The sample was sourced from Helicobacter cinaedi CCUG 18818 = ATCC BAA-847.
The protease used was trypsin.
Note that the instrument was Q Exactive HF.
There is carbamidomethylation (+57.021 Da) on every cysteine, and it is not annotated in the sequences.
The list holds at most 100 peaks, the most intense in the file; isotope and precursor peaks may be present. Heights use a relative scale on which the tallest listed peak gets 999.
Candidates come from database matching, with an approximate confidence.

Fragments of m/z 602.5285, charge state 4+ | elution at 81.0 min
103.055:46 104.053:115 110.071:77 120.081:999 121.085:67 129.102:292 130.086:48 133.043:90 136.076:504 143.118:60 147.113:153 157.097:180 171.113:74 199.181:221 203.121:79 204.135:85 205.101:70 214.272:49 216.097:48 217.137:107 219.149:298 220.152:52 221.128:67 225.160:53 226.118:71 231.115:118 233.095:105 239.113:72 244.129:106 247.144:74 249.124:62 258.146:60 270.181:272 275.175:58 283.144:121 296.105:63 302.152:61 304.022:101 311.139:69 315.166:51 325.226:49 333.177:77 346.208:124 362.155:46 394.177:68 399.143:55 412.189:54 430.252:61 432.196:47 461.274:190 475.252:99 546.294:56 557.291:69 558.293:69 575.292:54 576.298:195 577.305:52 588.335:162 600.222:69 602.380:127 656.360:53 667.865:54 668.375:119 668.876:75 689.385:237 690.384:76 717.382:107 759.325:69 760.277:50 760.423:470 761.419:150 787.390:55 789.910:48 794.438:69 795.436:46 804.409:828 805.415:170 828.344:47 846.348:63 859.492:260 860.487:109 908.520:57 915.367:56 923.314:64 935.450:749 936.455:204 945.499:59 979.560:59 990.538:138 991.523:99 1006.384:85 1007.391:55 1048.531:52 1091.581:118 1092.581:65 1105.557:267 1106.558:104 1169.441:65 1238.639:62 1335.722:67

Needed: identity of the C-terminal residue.
That is lysine (K).

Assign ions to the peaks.
104.053	immonium M
110.071	immonium H
120.081	immonium F
121.085	immonium F M+1
129.102	y1-H2O
130.086	y1-NH3
133.043	immonium C(cam)
136.076	immonium Y
143.118	int. VA-CO
147.113	y1
171.113	int. VA
203.121	int. MV-CO
204.135	y2
205.101	int. TM-CO
219.149	a2
220.152	a2 M+1
221.128	int. FT-CO
231.115	int. MV
233.095	int. TM
239.113	int. TH
244.129	int. DK
247.144	b2
249.124	int. FT
258.146	int. KE
283.144	int. YF-CO
302.152	int. MVA
311.139	int. YF
315.166	y3-H2O
333.177	y3
394.177	int. YFT-H2O
399.143	int. THC
412.189	int. YFT
430.252	y8++
461.274	y4
546.294	y10++
558.293	y5-H2O
576.298	y5
577.305	y5 M+1
689.385	y6
690.384	y6 M+1
759.325	b6
760.423	y7
828.344	b7-H2O
846.348	b7
859.492	y8
990.538	y9
1006.384	b8
1007.391	b8 M+1
1091.581	y10
1092.581	y10 M+1
1169.441	b9
1238.639	y11

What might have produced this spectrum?
  FVTHCNSCYFTMVAIDKEGK (confident)
Probable second peptide in the scan: VGIMSELEAQK/2 at m/z 602.82, with b2 157.097, b3 270.181, y3 346.208, y4 475.252, y5 588.335, y6 717.382, y7 804.409, y8 935.450, y9 1048.531, y10 1105.557